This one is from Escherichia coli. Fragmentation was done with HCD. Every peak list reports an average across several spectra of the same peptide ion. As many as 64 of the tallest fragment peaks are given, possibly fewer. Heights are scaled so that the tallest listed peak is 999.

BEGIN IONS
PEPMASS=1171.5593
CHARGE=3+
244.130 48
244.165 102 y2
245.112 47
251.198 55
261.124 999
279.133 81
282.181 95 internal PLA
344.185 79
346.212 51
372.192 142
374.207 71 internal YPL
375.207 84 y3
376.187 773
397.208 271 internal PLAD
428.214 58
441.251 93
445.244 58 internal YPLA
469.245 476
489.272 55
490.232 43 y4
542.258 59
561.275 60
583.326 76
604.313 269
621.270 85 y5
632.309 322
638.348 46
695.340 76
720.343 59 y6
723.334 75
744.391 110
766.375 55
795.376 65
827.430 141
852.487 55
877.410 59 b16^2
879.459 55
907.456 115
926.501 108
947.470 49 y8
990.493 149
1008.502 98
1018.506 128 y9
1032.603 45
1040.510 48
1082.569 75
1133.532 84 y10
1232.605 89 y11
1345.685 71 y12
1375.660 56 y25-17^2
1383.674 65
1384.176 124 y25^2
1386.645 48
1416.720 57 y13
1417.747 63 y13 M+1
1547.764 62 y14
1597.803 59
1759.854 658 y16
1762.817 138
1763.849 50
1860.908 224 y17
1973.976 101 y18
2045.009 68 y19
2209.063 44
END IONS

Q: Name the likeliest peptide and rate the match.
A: DDTTGQKYPLADYALTPDMAIVDANLVMDMPK
Assignment confidence: 0.99
Could also be: -

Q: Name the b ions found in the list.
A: b16.

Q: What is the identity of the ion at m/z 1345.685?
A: At m/z 1345.685 the ion is y12, which denotes the last 12 residues (IVDANLVMDMPK), charge 1+.